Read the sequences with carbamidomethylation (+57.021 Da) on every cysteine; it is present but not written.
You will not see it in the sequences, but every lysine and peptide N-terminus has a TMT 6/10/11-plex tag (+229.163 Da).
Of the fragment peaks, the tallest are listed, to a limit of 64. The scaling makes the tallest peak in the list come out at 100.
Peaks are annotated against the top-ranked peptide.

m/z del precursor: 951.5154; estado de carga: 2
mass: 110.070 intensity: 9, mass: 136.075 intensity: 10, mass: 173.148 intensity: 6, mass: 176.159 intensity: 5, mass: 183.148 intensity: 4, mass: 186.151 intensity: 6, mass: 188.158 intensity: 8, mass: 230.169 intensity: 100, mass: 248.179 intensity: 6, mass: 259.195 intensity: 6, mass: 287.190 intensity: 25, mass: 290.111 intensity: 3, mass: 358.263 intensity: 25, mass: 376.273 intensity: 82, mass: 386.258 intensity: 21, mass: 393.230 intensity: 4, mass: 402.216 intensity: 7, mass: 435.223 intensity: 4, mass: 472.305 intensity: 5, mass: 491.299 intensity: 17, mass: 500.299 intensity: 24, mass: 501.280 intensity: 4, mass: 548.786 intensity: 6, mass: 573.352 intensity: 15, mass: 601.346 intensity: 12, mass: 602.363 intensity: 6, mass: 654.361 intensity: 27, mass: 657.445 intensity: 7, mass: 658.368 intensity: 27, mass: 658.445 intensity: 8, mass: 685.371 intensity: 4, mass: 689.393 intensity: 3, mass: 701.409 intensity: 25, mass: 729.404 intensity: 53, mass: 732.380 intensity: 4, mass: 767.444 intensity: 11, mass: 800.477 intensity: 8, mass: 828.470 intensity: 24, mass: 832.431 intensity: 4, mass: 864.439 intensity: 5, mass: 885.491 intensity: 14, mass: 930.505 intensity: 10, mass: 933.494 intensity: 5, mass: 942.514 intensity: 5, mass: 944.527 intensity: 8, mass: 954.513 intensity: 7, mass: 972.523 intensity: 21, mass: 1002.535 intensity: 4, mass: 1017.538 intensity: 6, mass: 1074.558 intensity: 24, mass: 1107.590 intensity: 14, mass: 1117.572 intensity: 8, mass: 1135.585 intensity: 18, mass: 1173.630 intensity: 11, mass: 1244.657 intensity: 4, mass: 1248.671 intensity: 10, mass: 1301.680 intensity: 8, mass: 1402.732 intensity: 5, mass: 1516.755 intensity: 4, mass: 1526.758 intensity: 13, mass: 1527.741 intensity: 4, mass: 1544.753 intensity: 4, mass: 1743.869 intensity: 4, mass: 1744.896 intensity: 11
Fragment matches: y(1) +K = 376.273, y(2) +D = 491.299, y(3) +Y = 654.361, y(4) +I = 767.444, y(5) +Y = 930.505, y(6) +S = 1017.538, y(7) +G = 1074.558, y(8) +V = 1173.630, y(9) +A = 1244.657, y(10) +G = 1301.680, y(11) +T = 1402.732, b(1) +G = 287.190, b(2) +V = 386.258, b(3) +N = 500.299, b(4) +T = 601.346, b(5) +G = 658.368, b(6) +A = 729.404, b(7) +V = 828.470, b(8) +G = 885.491, b(9) +S = 972.523, b(10) +Y = 1135.585, b(11) +I = 1248.671, b(13) +YD = 1526.758, b(9)-H2O = 954.513, b(10)-H2O = 1117.572, a(1) = 259.195, a(2) = 358.263, a(3) = 472.305, a(4) = 573.352, a(6) = 701.409, a(7) = 800.477, a(9) = 944.527, a(10) = 1107.590, precursor-H2O^2 = 942.514, immonium Y = 136.075, intact tag = 230.169
Peptide: GVNTGAVGSYIYDK
Estimated confidence: 0.99
Alternative assignments: none
PTMs: only the fixed ones
Formula: C80[13C]8H138N18[15N]2O26
Calculated monoisotopic mass: 1901.0300 Da
Precursor mass error: -7.2 ppm
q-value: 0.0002
Residues whose order the peaks leave open: none

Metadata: The proteins were cleaved with trypsin. Dissociation method: HCD.